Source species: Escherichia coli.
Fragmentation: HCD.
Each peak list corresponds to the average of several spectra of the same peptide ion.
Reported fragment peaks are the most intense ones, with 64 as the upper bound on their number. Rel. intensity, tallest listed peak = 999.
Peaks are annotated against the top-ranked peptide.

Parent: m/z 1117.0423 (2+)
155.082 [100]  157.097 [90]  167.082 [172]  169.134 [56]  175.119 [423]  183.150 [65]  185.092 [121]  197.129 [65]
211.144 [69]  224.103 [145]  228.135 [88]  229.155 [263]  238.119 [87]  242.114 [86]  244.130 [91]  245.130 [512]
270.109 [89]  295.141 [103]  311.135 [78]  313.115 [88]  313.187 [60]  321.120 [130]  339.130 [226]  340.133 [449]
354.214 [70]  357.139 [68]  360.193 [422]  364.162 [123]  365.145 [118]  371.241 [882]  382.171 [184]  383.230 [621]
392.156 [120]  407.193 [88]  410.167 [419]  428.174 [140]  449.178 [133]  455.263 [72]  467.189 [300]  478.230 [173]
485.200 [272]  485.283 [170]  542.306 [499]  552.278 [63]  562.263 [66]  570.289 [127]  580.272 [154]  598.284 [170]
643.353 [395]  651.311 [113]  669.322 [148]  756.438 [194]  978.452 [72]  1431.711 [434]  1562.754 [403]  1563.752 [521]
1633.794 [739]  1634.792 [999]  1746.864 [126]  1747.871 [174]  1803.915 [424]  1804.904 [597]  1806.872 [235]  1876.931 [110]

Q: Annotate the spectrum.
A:
mz,ion
175.119,y1
371.241,y3
485.283,y4
542.306,y5
643.353,y6
756.438,y7
1876.931,y19
270.109,b3
357.139,b4
428.174,b5
485.200,b6
598.284,b7
669.322,b8
354.214,y3-NH3
339.130,b4-H2O
410.167,b5-H2O
467.189,b6-H2O
580.272,b7-H2O
651.311,b8-H2O
242.114,a3
570.289,a7
313.187,int(AGIA)

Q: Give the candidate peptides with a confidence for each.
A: DGPSAGIAMCTALVSCLTGNPVR [99%]

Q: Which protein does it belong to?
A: Lon protease (lon, P0A9M0), residues 676 to 698.

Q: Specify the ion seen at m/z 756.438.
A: m/z 756.438 corresponds to y7, i.e. the last 7 residues (LTGNPVR), charge 1+.

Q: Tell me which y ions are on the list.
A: y1, y3, y4, y5, y6, y7 and y19.